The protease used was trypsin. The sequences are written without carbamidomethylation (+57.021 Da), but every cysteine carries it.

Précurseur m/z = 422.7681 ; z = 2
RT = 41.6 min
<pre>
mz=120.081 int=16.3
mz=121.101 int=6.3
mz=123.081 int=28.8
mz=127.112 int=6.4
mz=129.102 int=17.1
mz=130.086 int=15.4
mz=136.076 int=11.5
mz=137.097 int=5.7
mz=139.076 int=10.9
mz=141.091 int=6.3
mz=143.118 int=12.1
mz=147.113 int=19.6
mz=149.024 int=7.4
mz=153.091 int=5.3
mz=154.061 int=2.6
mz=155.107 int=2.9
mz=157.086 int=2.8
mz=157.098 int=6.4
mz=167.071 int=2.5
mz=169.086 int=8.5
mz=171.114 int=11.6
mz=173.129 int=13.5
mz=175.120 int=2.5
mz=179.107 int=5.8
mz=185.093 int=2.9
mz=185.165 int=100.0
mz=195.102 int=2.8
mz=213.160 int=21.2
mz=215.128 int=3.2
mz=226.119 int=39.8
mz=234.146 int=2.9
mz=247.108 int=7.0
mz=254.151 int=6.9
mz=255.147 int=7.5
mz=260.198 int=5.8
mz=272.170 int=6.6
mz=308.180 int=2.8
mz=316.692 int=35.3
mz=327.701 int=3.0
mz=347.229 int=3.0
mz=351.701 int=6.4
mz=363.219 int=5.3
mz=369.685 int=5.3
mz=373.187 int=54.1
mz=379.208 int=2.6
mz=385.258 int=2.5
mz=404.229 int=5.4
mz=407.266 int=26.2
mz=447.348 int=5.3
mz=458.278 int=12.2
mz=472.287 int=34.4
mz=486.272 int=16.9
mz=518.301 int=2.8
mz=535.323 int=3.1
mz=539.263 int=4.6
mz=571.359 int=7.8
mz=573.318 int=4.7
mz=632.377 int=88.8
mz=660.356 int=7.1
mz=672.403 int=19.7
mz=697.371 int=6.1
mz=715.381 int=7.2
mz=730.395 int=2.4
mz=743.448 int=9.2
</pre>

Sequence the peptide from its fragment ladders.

The neutral mass calculated from the precursor m/z 422.7681 and charge 2+ is 843.522 Da.

The y ions, taken from the C-terminus, build up from water plus a proton (19.018):
y1 147.113: +128.095 = K
y2 260.198: +113.085 = L/I
y3 407.266: +147.068 = F
y4 535.323: +128.057 = Q
y5 632.377: +97.054 = P
Spacing between the final y ion and MH+: 212.15 = a gap that fits L/I + V (order open)

Result: <gap 212.15>PQFLK, incomplete where a mass is shown. Each L may be isoleucine.

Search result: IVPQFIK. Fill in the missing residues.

Gap 212.15 -> IV (212.152)
Its calculated mass is 843.522 Da, and the precursor gives 843.522.

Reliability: 0.98
Peaks accounted for: imm(F) at 120.081, y1-H2O at 129.102, y1-NH3 at 130.086, y1 at 147.113, a2 at 185.165, b2 at 213.160, int PQ at 226.119, y2 at 260.198, y5-NH3^2 at 308.180, y5^2 at 316.692, int PQF at 373.187, y3 at 407.266, int PQFI at 486.272, y4-NH3 at 518.301, y4 at 535.323, y5 at 632.377